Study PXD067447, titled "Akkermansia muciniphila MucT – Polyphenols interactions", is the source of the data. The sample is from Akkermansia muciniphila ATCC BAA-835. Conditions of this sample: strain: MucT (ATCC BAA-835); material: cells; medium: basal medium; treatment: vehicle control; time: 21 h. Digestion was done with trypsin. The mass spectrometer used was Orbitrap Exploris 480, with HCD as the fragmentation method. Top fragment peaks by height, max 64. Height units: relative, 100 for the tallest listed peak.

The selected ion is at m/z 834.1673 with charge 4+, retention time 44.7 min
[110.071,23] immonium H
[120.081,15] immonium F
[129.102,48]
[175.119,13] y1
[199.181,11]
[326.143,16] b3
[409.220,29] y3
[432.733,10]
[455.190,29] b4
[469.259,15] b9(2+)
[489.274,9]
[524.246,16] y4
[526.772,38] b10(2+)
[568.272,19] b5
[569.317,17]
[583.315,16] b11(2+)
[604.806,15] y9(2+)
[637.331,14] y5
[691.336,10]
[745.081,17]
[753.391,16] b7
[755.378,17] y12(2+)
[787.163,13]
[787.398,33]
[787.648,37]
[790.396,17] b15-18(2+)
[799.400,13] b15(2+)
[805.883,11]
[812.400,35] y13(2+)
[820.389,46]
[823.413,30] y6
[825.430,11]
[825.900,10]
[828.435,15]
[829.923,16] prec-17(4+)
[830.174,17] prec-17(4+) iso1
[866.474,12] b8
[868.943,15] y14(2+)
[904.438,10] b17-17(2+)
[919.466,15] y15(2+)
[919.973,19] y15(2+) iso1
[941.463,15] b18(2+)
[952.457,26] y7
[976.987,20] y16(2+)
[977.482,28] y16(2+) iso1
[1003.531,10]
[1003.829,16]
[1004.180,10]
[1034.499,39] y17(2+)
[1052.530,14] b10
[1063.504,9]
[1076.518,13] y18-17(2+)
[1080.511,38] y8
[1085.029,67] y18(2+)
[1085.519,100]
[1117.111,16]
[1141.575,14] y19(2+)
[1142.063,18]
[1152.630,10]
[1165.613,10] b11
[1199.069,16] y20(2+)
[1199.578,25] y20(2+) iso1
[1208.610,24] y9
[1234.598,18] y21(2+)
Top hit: TSHEIGKIADITDDTLNGMIKQEWLDSFR
Estimated confidence: very high
Other candidates: none
Precursor error: +1.6 ppm
Explained intensity: 64%
Bonds covered: 23 of 28
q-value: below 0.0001
From protein: Pyruvate flavodoxin/ferredoxin oxidoreductase domain protein (Amuc_0799, B2UQ98)
Position in protein: 180-208
Precursor neutral mass: 3332.640 Da